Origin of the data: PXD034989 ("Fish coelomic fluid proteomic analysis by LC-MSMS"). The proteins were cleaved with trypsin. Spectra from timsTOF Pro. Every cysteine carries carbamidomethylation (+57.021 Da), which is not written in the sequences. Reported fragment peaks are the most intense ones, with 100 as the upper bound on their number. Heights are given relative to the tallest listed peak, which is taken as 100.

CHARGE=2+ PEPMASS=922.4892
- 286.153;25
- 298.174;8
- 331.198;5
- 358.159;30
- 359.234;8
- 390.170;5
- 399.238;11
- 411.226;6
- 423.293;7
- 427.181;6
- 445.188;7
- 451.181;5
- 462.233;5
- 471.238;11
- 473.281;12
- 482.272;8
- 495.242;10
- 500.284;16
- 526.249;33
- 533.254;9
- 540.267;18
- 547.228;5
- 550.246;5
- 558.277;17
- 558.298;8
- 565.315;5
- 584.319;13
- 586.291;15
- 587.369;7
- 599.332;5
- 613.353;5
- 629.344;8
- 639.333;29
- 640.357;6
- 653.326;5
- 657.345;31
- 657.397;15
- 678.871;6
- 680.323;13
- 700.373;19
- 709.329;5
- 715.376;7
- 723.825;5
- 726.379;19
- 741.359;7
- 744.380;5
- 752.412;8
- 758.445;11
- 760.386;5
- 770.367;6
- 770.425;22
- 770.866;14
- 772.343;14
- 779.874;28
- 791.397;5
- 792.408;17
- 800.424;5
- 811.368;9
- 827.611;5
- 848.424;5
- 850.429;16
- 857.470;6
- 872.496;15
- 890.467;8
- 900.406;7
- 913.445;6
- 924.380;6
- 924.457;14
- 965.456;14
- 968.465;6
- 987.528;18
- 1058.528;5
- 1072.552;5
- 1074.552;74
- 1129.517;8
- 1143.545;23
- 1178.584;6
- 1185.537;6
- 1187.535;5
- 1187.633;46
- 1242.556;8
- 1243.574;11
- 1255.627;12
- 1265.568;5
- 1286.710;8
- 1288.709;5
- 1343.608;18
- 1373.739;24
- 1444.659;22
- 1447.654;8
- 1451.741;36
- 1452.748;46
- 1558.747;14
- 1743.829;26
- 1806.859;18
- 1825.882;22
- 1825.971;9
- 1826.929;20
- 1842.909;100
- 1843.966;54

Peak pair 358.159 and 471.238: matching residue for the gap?
The step is 113.079; leucine or isoleucine (L/I) has residue mass 113.084 and matches it.

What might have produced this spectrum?
#1 VEELSVLSDNTALNAIR (99%)

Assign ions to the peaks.
358.159 is b3, 359.234 is y3, 471.238 is b4, 473.281 is y4, 540.267 is b5-H2O, 558.277 is b5, 629.344 is a6, 639.333 is b6-H2O, 657.345 is b6, 657.397 is y6, 678.871 is y13-NH3^2, 752.412 is b7-H2O, 758.445 is y7, 770.425 is b7, 857.470 is b8, 872.496 is y8, 987.528 is y9, 1074.552 is y10, 1187.633 is y11, 1286.710 is y12, 1373.739 is y13, 1843.966 is precursor

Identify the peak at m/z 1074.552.
The ion y10 gives the peak at m/z 1074.552; it corresponds to the last 10 residues (SDNTALNAIR), charge 1+.